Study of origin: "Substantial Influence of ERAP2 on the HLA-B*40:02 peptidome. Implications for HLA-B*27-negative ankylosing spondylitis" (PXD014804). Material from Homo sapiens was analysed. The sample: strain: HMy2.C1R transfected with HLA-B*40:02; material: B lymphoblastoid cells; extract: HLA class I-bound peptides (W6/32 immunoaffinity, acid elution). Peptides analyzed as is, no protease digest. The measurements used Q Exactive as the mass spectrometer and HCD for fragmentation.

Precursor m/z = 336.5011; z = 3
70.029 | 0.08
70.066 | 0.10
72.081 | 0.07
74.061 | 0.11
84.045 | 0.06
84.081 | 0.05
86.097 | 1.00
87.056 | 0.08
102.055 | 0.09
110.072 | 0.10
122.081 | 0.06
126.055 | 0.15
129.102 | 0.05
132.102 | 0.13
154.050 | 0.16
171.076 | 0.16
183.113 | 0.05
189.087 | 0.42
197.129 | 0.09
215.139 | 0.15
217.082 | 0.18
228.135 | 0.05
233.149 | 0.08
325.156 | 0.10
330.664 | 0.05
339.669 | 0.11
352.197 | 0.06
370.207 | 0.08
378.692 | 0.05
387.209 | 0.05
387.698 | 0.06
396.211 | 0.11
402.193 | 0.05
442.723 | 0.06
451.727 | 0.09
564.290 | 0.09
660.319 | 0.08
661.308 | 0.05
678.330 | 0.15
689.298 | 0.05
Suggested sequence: SELNGHHTL
Confidence in the match: confident
Chemical formula: C42H66N14O15
Calculated mass: 1006.4832 Da
Precursor error: -1.7 ppm
Share of listed intensity explained: 72%
Backbone bonds with an ion: 6 of 8
Protein match: Ubiquitin-associated protein 1 (UBAP1, Q9NZ09)
Organism: Homo sapiens
Order not shown by the fragments: S1-E2, G5-H6
Peak annotations:
70.029 | 0.08 (n/a)
70.066 | 0.10 (n/a)
72.081 | 0.07 (n/a)
74.061 | 0.11 (immonium T)
84.045 | 0.06 (immonium E-H2O)
84.081 | 0.05 (n/a)
86.097 | 1.00 (immonium L/I)
87.056 | 0.08 (immonium N)
102.055 | 0.09 (immonium E)
110.072 | 0.10 (immonium H)
122.081 | 0.06 (n/a)
126.055 | 0.15 (n/a)
129.102 | 0.05 (n/a)
132.102 | 0.13 (y1)
154.050 | 0.16 (n/a)
171.076 | 0.16 (n/a)
183.113 | 0.05 (n/a)
189.087 | 0.42 (a2)
197.129 | 0.09 (n/a)
215.139 | 0.15 (y2-H2O)
217.082 | 0.18 (b2)
228.135 | 0.05 (LN internal)
233.149 | 0.08 (y2)
325.156 | 0.10 (n/a)
330.664 | 0.05 (y6-H2O^2+)
339.669 | 0.11 (y6^2+)
352.197 | 0.06 (y3-H2O)
370.207 | 0.08 (y3)
378.692 | 0.05 (n/a)
387.209 | 0.05 (y7-H2O^2+)
387.698 | 0.06 (y7-NH3^2+)
396.211 | 0.11 (y7^2+)
402.193 | 0.05 (n/a)
442.723 | 0.06 (n/a)
451.727 | 0.09 (y8-H2O^2+)
564.290 | 0.09 (y5)
660.319 | 0.08 (y6-H2O)
661.308 | 0.05 (y6-NH3)
678.330 | 0.15 (y6)
689.298 | 0.05 (n/a)